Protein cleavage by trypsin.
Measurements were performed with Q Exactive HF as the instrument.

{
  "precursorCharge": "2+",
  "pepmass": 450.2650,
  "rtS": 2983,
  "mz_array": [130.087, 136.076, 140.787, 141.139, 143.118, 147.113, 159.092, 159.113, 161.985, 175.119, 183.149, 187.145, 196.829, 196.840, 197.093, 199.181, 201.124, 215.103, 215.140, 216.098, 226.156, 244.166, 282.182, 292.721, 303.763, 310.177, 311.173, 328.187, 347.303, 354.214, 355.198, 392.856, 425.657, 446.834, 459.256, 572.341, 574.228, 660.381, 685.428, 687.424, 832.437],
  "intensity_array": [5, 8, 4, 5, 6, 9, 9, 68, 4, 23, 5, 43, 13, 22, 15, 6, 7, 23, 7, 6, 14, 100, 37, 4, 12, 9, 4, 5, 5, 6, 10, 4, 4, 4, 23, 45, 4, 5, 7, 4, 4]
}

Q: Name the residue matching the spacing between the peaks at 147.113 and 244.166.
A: They sit 97.053 apart, and that matches proline (P) (residue mass 97.053).

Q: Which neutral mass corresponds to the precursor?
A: That works out to 898.515 Da: (m/z − 1.00728) × 2.

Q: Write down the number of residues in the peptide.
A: 8 residues long.

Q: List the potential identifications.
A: [+42.0106]-ATLLSQPK, probability 99%

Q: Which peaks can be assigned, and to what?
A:
- y2, 244.166
- y5, 572.341
- int TL-28, 187.145
- y4, 459.256
- b2, 215.103
- b2-18, 197.093
- y2-18, 226.156
- y3-17, 355.198
- y1, 147.113
- b3-18, 310.177
- int TL, 215.140
- int LS, 201.124
- y6, 685.428
- y3-18, 354.214
- int SQ, 216.098
- b3, 328.187
- y1-17, 130.087

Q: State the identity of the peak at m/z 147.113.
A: The identity of the m/z 147.113 peak is y1: the last residue (K), charge 1+.

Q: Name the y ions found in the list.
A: y1, y2, y4, y5 and y6.

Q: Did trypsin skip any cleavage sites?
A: Missed sites: 0.